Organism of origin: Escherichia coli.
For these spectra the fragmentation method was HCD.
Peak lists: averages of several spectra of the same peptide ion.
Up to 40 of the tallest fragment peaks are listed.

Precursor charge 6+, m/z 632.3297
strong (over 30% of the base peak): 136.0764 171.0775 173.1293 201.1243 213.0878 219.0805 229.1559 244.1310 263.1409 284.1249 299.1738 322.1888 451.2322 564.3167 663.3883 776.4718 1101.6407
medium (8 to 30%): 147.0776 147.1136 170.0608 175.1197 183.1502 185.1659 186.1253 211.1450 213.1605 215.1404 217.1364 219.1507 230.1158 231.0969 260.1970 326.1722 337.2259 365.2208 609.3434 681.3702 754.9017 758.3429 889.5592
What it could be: {"ELEKLEN[Deamidated]SLGGIKDMGGLPDALFVIDADHEHIAIK": 0.60}
Fragment annotation:
147.1136: y1
215.1404: a2
260.1970: y2